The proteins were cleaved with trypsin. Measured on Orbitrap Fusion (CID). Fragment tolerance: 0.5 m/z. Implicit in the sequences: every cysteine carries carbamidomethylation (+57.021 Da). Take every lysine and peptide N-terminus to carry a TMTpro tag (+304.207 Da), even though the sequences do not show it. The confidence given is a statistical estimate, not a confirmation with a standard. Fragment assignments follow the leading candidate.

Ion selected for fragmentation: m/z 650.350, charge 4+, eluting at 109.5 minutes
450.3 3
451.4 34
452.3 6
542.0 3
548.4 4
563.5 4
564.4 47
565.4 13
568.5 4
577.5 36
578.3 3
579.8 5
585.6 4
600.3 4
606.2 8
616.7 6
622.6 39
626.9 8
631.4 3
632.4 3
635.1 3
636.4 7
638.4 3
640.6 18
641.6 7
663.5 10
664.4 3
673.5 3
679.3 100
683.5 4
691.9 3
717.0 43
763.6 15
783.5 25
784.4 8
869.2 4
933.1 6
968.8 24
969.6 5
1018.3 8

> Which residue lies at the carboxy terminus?
K, that is, lysine.

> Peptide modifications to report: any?
Modifications to report: none.

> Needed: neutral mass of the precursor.
Multiplying (m/z − 1.00728) by 4 gives a neutral mass of 2597.371 Da.

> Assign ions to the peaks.
451.4,y1
564.4,y2
663.5,y3
606.2,y13+++
783.5,b4
763.6,b10++
933.1,b13++
968.8,b14++
452.3,y1 M+1
565.4,y2 M+1
664.4,y3 M+1
784.4,b4 M+1

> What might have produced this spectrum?
TYVDPHTYEDPNQAVLK [0.99]

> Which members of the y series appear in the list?
y1, y2, y3 and y13.

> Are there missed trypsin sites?
Count: 0.

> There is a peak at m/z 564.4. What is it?
The ion observed at m/z 564.4 is y2. It represents the last 2 residues (LK), charge 1+.

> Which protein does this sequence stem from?
Ephrin type-A receptor 2 (EPHA2, P29317), residues 587 to 603.